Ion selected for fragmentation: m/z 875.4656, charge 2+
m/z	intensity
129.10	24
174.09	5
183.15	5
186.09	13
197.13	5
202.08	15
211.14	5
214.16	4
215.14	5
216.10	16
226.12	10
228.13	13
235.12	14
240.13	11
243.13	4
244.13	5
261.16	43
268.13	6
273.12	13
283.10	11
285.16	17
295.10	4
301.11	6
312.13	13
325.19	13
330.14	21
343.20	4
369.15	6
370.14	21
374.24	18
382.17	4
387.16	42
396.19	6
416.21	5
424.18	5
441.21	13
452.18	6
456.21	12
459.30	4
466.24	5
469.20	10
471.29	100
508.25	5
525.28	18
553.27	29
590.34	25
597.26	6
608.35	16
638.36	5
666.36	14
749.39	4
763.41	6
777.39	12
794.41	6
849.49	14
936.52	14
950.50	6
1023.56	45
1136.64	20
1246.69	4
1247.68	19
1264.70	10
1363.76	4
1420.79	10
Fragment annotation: 471.29 y_4, 1023.56 y_10, 261.16 y_2, 387.16 b_4, 129.10 y_1-H2O, 330.14 b_3, 370.14 b_4-NH3, 1136.64 y_11, 1247.68 y_12-NH3, 374.24 y_3, 285.16 internal QGV, 216.10 internal SQ, 608.35 y_5, 202.08 b_2, 849.49 y_8, 936.52 y_9, 235.12 internal HP, 228.13 internal VQ, 325.19 internal PLN, 273.12 internal SQG, 186.09 internal QG, 312.13 b_3-H2O, 469.20 b_5-NH3, 1264.70 y_12, 1420.79 y_14, 369.15 b_4-H2O, 597.26 b_6-NH3, 174.09 a_2, 244.13 y_2-NH3, 183.15 internal PL-CO, 416.21 internal QISS, 211.14 internal PL, 1363.76 y_13, 1246.69 y_12-H2O
Peptide call: NSQGVQISSGALHPLNK
Confidence in the match: firm
PTMs: none; Chemical formula: C74H124N24O25; Precursor error: -0.2 ppm; Intensity explained: 70%; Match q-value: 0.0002; Measured neutral mass: 1748.917 Da; Cleavage: one end was not made by the enzyme; Residues the ladder does not order: N1-S2, G10-L12, N16-K17

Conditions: Sample organism: Saccharomyces cerevisiae. Baker's yeast strains (wild type, RPN4 deletion, and reduced-proteasome PRE1 promoter mutant) were exposed briefly to ethanol. The proteomes were compared to see how the ubiquitin-proteasome system and Rpn4 shape the ethanol stress response. Proteins were subjected to digestion with trypsin. Acquisition was done on Q Exactive HF.